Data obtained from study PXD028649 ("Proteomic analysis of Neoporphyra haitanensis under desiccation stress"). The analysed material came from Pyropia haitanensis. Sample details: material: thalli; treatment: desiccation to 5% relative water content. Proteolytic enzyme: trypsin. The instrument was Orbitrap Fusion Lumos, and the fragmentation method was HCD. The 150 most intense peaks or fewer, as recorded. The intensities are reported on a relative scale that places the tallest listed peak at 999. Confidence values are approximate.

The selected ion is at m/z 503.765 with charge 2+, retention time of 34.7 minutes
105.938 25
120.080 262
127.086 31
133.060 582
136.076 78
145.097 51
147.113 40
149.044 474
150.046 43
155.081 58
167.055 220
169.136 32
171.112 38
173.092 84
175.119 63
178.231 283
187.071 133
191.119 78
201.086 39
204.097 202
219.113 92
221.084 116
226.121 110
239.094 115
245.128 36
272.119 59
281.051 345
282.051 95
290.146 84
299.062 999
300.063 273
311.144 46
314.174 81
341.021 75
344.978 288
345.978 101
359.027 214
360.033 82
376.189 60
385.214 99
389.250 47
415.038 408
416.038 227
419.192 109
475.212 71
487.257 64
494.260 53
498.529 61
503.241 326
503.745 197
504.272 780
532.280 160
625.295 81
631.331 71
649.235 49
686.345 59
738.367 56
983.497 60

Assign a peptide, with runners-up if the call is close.
FAAELVATAN (99%)

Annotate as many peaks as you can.
133.060  y1
204.097  y2
376.189  y4
219.113  b2
290.146  b3
419.192  b4
532.280  b5
187.071  y2-17
191.119  a2
314.174  int AEL
120.080  imm. F

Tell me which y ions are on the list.
y1, y2 and y4.

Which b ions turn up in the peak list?
b2, b3, b4 and b5.